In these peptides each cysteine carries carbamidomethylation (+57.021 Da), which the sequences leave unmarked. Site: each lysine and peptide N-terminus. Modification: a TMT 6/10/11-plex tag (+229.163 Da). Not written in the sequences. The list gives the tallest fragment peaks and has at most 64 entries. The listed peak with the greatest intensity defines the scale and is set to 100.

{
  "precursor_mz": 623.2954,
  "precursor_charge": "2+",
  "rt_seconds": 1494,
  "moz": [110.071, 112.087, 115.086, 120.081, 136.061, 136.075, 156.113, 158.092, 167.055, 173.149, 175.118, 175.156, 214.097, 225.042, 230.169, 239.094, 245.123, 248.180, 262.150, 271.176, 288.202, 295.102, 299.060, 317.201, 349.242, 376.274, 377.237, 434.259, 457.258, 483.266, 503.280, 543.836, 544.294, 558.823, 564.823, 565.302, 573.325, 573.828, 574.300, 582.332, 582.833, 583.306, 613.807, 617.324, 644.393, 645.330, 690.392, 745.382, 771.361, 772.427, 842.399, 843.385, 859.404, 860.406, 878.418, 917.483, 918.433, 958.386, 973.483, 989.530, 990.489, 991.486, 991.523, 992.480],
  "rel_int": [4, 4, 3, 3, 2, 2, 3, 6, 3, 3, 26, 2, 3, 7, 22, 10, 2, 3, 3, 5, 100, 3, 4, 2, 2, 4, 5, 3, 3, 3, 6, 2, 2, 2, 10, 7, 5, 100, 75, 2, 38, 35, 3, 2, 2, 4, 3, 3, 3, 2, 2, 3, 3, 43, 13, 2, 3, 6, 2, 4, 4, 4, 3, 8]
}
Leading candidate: FGS[Phospho]NQDIR
Est. probability: 0.99
Modified residues: phosphorylation on S3; Theoretical neutral mass: 1244.5754 Da; Error: +0.7 ppm; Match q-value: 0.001; Protein's organism: Danio rerio
Fragment matches: 112.087 (imm(R-NH3)); 120.081 (imm(F)); 158.092 (y1-NH3); 175.118 (y1); 230.169 (whole tag); 271.176 (y2-NH3); 288.202 (y2); 349.242 (a1); 377.237 (b1); 434.259 (b2); 503.280 (b3-H3PO4); 574.300 (parent-H3PO4 2+); 617.324 (b4-H3PO4); 645.330 (y5); 745.382 (b5-H3PO4); 860.406 (b6-H3PO4); 958.386 (b6); 973.483 (b7-H3PO4)

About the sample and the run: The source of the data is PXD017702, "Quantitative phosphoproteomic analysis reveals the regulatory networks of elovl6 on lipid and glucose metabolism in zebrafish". Sample: Danio rerio. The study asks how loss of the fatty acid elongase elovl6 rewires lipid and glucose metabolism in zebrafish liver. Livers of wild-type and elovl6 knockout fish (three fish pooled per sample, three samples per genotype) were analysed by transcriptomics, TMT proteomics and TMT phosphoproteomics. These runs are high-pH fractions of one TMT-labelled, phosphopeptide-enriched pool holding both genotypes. Digestion: trypsin. Acquired on Q Exactive Plus with HCD.